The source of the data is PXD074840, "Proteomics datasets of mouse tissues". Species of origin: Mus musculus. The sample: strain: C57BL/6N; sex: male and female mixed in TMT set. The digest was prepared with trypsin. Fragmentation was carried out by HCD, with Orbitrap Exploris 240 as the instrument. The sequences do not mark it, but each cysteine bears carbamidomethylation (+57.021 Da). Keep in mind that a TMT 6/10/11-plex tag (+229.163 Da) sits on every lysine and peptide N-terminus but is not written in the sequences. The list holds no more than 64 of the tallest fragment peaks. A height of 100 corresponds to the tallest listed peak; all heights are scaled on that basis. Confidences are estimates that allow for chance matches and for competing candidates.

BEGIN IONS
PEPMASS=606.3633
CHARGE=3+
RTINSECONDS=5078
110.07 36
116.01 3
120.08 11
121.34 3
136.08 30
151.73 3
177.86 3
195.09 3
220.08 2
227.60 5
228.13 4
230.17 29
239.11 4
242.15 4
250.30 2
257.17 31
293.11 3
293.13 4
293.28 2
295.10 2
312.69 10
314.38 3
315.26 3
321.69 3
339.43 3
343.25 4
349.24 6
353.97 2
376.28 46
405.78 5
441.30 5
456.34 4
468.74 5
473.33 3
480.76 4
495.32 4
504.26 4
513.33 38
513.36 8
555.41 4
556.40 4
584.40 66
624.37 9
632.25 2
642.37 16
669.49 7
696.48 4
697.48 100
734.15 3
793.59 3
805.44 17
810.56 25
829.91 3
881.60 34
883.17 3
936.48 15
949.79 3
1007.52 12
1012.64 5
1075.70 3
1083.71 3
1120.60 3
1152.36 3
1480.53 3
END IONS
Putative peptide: ILGALIAMYEHK
Probability: 99%
Modified residues: only the fixed ones
Molecular formula: C79[13C]8H143N17[15N]2O20S
Monoisotopic mass: 1816.0687 Da
Mass error: -0.3 ppm
Bond coverage: 11 of 11
Termini: one end was not made by the enzyme
Fragment matches:
b5: 697.48
b4: 584.40
y1: 376.28
y2: 513.33
imm. H: 110.07
b7: 881.60
y2++: 257.17
imm. Y: 136.08
cleaved tag: 230.17
b6: 810.56
y4: 805.44
y3: 642.37
y5: 936.48
y6: 1007.52
y3-H2O++: 312.69
y3-H2O: 624.37
b3: 513.36
a5: 669.49
y5++: 468.74
b8: 1012.64
y6++: 504.26
b1: 343.25
a4: 556.40
int LGA: 242.15
b2: 456.34
y2-H2O: 495.32
y7: 1120.60
a1: 315.26
int YE: 293.11
y3++: 321.69